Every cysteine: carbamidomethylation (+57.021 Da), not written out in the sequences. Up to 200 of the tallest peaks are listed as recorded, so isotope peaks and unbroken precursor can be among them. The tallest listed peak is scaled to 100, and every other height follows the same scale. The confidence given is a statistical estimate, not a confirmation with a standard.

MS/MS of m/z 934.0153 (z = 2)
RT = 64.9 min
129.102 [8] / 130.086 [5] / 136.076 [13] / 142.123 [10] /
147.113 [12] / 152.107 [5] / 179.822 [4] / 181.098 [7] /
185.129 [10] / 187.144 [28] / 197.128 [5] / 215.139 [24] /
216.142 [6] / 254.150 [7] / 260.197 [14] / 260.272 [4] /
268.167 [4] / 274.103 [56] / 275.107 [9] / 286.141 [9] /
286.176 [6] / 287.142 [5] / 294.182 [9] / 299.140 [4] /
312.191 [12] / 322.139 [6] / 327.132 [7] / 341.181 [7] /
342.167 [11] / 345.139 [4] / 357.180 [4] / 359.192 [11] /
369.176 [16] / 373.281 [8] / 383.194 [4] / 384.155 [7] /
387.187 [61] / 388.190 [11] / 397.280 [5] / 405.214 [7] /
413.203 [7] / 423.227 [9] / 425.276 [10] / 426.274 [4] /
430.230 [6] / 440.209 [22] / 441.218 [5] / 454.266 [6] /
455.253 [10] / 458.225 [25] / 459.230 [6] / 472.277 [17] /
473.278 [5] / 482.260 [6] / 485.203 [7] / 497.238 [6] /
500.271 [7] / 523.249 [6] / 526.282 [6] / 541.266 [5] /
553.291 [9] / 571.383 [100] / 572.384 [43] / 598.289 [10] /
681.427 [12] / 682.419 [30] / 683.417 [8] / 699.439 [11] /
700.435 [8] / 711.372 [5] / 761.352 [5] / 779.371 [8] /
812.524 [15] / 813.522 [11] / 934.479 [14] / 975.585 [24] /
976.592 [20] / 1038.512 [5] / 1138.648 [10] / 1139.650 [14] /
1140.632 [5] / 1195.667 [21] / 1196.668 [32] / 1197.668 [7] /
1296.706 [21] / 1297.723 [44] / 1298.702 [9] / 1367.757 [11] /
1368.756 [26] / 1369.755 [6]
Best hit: LEGSLATGYYIQPTLLK
How sure: almost certain, 99%
Modifications: none
Calculated mass: 1866.0139 Da
Precursor error: +1.2 ppm
Backbone bonds with an ion: 11 of 16
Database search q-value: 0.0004
Measured neutral mass: 1866.016 Da
Marked peaks: 129.102 y(1)-H2O | 130.086 y(1)-NH3 | 136.076 immonium Y | 147.113 y(1) | 185.129 internal-LA | 215.139 a(2) | 216.142 a(2) iso1 | 260.197 y(2) | 268.167 internal-LAT-H2O | 274.103 internal-EGS | 275.107 internal-EGS iso1 | 286.176 internal-LAT | 294.182 internal-PTL-H2O | 299.140 internal-YY-CO | 312.191 internal-PTL | 322.139 internal-TGY | 327.132 internal-YY | 359.192 a(4) | 369.176 b(4)-H2O | 373.281 y(3) | 384.155 internal-GYY | 387.187 b(4) | 388.190 b(4) iso1 | 405.214 internal-YIQ | 425.276 internal-PTLL | 472.277 a(5) | 473.278 a(5) iso1 | 482.260 b(5)-H2O | 485.203 internal-TGYY | 497.238 internal-GYYI | 500.271 b(5) | 553.291 b(6)-H2O | 571.383 y(5) | 572.384 y(5) iso1 | 681.427 y(6)-H2O | 682.419 y(6)-NH3 | 683.417 y(6)-NH3 iso1 | 699.439 y(6) | 711.372 b(8)-H2O | 812.524 y(7) | 813.522 y(7) iso1 | 975.585 y(8) | 976.592 y(8) iso1 | 1138.648 y(9) | 1195.667 y(10) | 1367.757 y(12)

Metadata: Protease used: trypsin.